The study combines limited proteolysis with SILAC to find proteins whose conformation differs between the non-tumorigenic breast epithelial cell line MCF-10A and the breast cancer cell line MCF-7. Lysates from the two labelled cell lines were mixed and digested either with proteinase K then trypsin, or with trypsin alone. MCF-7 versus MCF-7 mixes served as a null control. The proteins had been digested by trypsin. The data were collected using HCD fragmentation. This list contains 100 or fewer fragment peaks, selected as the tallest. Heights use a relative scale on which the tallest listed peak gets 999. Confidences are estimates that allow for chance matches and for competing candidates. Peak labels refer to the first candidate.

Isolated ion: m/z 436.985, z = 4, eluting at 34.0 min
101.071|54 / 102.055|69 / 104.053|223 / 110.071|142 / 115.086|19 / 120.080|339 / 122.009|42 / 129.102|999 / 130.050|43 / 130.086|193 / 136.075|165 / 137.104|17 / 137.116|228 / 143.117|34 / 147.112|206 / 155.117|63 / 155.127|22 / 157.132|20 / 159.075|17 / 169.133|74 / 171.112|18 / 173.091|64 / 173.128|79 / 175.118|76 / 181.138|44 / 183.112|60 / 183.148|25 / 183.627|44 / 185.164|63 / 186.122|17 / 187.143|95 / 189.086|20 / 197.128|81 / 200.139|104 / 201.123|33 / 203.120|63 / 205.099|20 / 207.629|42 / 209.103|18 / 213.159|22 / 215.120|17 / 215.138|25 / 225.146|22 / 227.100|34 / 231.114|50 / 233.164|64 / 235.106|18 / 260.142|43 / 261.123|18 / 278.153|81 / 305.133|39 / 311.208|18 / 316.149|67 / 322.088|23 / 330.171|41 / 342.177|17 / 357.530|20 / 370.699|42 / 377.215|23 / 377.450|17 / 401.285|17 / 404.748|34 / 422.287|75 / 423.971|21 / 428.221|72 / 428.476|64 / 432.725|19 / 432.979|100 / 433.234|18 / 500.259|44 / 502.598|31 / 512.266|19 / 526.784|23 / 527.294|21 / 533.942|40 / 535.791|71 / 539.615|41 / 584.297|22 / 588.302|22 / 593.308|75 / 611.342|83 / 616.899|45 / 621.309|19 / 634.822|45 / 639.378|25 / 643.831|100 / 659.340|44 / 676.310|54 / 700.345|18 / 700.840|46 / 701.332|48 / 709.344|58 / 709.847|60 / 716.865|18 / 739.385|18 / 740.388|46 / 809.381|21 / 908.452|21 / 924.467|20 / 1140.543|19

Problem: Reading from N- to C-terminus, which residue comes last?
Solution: Lysine (K)

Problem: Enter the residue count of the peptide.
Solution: It has 14 residues.

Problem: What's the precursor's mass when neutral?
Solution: Computed: 1743.911 Da. Method: (m/z − 1.00728) × 4.

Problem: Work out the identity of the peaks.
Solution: y1 at 147.112, y2 at 278.153, y3 at 377.215, y6²⁺ at 404.748, y8²⁺ at 535.791, y8³⁺ at 357.530, y9²⁺ at 593.308, y10²⁺ at 643.831, y11²⁺ at 709.344, y13³⁺ at 539.615, b2 at 200.139, y1-H2O at 129.102, y1-NH3 at 130.086, y2-H2O at 260.142, y2-NH3 at 261.123, y8-H2O²⁺ at 526.784, y9-H2O²⁺ at 584.297, y10-H2O²⁺ at 634.822, y11-H2O²⁺ at 700.345, y11-NH3²⁺ at 700.840, b2-NH3 at 183.112, b3-NH3 at 311.208, parent-NH3⁴⁺ at 432.725, imm M at 104.053, imm F at 120.080, y11²⁺ isotope at 709.847

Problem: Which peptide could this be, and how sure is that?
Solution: KAKMTDFDRFKVMK (very high, 99%)

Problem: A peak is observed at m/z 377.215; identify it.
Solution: Peak m/z 377.215 -> y3: the last 3 residues (VMK), charge 1+.